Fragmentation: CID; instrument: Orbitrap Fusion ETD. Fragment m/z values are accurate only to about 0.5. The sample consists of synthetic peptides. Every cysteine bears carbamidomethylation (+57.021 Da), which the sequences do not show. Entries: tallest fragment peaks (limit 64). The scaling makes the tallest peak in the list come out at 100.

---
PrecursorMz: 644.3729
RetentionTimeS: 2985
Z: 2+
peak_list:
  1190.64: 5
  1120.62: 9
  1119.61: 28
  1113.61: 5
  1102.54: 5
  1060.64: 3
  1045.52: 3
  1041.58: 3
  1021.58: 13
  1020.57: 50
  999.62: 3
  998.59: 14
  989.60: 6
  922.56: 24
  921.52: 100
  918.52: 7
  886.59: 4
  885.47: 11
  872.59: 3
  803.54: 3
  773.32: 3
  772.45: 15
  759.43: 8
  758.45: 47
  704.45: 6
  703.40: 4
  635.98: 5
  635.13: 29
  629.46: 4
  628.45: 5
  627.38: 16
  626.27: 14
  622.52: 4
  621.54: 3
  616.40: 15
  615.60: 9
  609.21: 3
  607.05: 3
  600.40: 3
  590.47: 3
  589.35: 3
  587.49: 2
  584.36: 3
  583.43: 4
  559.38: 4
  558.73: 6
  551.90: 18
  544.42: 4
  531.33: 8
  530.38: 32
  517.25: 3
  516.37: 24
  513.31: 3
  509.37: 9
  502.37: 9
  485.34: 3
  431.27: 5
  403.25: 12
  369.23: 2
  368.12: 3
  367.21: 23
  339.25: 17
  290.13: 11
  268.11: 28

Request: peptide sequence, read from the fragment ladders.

Precursor at m/z 644.3729 and 2+, hence neutral mass 1286.731 Da.

y ladder from the C-terminus, baseline water + proton = 19.018:
y2 290.13: +271.11 = a gap that could be D + R
y3 403.25: +113.12 = L/I
y4 516.37: +113.12 = L/I
y6 758.45: +242.08 = a gap that could be E + L/I, or K/Q + N
y7 921.52: +163.07 = Y
y8 1020.57: +99.05 = V
y9 1119.61: +99.04 = V
y10 1190.64: +71.03 = A
Intact peptide (MH+) less the final y ion: 97.10 = P

The b ladder begins at 1.007 (a proton) and is read from the N-terminus:
b? 268.11: +267.10 = residues not identified by this step
b? 367.21: +99.10 = V
b? 530.38: +163.17 = Y
b? 772.45: +242.07 = a gap that could be E + L/I, or K/Q + N
b? 885.47: +113.02 = L/I
b? 998.59: +113.12 = L/I
b? 1113.61: +115.02 = D
Going from the last b ion to the whole peptide (MH+ minus water): 156.12 = R

Together the steps give PAVVY[242.07]LLDR, with each open stretch written as its mass. Each L may be isoleucine.

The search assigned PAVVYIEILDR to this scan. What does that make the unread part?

The gap of 242.07 is IE, calculated 242.127.
The peptide's calculated mass is 1286.723 Da.

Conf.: 0.99
Matched peaks: b3 = 268.11, y2 = 290.13, a4 = 339.25, b4 = 367.21, b4 isotope = 368.12, y3 = 403.25, y4 = 516.37, y4 isotope = 517.25, b5 = 530.38, b5 isotope = 531.33, y5-H2O = 627.38, y5-H2O isotope = 628.45, p-H2O++ = 635.13, y6 = 758.45, y6 isotope = 759.43, b7 = 772.45, b7 isotope = 773.32, b8 = 885.47, b8 isotope = 886.59, y7 = 921.52, y7 isotope = 922.56, b9 = 998.59, b9 isotope = 999.62, y8 = 1020.57, y8 isotope = 1021.58, y9-NH3 = 1102.54, b10 = 1113.61, y9 = 1119.61, y9 isotope = 1120.62, y10 = 1190.64